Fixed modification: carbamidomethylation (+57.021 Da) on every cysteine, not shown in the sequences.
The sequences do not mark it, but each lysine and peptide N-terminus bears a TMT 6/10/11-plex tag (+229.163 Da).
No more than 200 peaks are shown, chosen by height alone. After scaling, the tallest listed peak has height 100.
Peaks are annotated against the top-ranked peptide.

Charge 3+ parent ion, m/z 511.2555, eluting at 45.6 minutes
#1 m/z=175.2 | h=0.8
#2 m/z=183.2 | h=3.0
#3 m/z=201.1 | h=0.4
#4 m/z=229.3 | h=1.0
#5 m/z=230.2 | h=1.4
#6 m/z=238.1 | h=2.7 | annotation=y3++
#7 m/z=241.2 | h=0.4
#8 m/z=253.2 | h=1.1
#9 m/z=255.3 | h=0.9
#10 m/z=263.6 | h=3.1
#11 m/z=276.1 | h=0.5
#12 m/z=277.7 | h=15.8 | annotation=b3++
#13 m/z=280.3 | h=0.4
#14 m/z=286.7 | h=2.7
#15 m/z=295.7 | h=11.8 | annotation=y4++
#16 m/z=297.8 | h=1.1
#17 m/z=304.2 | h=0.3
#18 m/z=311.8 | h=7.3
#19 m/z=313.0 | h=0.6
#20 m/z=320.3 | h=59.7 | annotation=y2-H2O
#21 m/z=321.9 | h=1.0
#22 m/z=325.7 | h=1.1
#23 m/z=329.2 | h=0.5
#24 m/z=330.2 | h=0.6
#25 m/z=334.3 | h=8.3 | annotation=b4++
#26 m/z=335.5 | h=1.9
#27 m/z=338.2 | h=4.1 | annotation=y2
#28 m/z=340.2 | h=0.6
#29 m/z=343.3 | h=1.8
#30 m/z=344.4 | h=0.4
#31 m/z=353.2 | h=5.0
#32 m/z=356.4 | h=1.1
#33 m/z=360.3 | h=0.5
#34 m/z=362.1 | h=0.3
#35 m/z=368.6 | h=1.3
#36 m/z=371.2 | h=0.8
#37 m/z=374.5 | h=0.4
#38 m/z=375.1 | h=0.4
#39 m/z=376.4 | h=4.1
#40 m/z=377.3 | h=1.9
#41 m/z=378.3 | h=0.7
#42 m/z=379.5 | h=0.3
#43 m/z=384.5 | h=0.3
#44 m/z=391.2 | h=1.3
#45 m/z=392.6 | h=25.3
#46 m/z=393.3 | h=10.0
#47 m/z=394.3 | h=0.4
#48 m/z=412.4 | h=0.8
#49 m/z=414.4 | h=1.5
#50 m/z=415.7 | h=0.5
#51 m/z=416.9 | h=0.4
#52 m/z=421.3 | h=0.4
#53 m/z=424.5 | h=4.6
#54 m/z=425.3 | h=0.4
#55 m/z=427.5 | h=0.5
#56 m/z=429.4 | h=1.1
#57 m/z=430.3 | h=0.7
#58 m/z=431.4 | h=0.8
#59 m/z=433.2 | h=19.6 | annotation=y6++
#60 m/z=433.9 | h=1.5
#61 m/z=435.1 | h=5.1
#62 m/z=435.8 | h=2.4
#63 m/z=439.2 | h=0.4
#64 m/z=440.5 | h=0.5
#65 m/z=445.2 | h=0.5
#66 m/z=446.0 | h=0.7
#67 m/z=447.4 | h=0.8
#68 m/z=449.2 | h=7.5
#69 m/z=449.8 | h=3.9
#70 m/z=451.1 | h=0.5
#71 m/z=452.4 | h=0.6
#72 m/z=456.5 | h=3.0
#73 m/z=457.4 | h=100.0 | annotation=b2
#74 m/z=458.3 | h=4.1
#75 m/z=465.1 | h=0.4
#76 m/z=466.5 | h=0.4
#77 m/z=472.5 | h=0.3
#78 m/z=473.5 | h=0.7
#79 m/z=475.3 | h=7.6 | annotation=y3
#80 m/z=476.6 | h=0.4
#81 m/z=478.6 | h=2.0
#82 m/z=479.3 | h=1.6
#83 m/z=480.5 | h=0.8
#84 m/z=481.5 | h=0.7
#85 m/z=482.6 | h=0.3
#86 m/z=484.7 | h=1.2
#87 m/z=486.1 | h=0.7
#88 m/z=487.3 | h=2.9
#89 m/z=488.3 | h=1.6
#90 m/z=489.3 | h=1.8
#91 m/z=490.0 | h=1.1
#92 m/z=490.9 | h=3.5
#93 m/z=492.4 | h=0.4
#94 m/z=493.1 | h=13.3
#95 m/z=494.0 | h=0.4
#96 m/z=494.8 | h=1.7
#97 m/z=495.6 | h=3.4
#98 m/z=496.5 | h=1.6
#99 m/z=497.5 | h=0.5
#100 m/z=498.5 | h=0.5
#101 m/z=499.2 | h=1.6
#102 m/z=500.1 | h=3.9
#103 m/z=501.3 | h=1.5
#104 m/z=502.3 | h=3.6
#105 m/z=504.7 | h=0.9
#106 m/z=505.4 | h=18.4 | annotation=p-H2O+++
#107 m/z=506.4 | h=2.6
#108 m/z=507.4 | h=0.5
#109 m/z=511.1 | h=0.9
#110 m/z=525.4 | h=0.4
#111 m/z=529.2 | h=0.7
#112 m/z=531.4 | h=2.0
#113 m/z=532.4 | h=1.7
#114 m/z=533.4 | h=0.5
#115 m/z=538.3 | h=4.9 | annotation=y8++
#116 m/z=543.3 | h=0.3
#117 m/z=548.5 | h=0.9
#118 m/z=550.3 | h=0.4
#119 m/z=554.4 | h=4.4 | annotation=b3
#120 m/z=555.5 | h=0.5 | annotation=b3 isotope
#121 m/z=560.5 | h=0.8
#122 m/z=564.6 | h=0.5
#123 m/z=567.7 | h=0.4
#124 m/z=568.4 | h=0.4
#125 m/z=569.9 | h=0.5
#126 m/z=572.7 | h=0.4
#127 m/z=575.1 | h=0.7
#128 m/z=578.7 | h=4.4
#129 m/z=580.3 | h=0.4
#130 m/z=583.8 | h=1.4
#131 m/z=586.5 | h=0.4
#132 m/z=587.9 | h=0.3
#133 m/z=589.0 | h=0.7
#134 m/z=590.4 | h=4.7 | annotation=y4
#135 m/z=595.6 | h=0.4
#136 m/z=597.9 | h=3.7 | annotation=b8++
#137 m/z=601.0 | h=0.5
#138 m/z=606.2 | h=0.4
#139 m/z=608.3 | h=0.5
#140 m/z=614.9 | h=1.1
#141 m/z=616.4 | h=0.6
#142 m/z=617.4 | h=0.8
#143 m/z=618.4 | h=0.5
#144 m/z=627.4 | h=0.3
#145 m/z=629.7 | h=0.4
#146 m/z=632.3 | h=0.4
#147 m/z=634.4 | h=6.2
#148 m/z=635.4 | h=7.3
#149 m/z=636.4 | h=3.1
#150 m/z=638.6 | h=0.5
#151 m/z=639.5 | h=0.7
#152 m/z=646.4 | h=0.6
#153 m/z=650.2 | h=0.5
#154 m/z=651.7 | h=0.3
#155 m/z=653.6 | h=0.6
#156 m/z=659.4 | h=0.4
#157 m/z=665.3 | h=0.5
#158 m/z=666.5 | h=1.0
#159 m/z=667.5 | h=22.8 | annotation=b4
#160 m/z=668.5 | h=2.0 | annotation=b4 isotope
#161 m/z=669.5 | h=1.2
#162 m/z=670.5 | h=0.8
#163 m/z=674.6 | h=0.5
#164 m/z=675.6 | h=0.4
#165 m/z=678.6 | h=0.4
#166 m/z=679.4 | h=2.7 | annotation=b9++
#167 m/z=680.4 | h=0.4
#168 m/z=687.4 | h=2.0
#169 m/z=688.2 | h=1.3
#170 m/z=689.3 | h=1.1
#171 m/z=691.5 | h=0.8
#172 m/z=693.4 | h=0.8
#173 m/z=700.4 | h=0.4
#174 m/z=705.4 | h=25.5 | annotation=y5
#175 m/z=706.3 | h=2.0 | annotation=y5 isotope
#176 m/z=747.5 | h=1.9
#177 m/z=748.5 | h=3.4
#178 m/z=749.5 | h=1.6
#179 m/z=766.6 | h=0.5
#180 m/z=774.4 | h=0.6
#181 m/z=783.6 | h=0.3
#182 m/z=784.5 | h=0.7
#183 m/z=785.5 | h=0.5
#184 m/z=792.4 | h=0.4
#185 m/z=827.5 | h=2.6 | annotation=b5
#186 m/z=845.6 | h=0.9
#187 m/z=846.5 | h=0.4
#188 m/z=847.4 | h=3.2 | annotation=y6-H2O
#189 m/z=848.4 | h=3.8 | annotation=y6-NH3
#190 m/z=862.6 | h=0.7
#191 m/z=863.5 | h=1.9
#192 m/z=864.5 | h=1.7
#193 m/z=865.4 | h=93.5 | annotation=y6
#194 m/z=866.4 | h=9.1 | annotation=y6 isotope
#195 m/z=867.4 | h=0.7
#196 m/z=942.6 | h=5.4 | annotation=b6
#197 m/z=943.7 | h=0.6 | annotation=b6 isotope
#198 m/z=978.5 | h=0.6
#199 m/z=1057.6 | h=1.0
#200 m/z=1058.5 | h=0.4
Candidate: INPICN(deam)DHYR (prob. 0.99)
Modified residues: deamidation on N6
Formula: C63[13C]4H103N18[15N]O20S
Monoisotopic mass: 1530.7452 Da
Mass error: -0.3 ppm
Share of listed intensity explained: 63%
Bond coverage: 8 of 9
Protein's organism: Homo sapiens
Residues whose order the peaks leave open: I1-N2

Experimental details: Organism: Homo sapiens. Conditions of this sample: run type: fraction series; strain: Jurkat; material: cells; health: T-cell acute lymphoblastic leukemia cell line; time: 4 hours; tmt channels: vehicle (DMSO) x3, ALV1 1 µM, ALV2 1 µM; fraction: 13. Protein digestion was performed with trypsin. Acquisition: CID on Orbitrap Fusion Lumos. The fragment scans are low resolution (about ±0.5 m/z).